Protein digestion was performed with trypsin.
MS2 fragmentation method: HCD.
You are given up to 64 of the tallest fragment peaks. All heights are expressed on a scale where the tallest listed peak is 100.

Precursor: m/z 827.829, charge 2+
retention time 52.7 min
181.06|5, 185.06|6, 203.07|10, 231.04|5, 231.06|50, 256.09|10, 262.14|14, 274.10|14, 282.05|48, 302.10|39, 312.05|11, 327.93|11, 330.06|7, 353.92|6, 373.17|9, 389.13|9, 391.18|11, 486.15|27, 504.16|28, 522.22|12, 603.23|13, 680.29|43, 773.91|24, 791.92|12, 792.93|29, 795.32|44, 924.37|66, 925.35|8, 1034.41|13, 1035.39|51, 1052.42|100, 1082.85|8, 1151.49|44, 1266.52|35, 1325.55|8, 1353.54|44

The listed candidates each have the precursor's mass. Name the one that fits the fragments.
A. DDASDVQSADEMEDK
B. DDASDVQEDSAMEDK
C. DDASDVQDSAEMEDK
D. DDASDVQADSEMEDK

Select B (DDASDVQEDSAMEDK).

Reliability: 0.99
Fragment annotation: a2 (203.07) | b2 (231.06) | y2 (262.14) | a3 (274.10) | b3 (302.10) | y3-H2O (373.17) | b4 (389.13) | y3 (391.18) | b5-H2O (486.15) | b5 (504.16) | y4 (522.22) | b6 (603.23) | y6 (680.29) | y7 (795.32) | y8 (924.37) | y9-H2O (1034.41) | y9-NH3 (1035.39) | y9 (1052.42) | y10 (1151.49) | y11 (1266.52) | y12 (1353.54)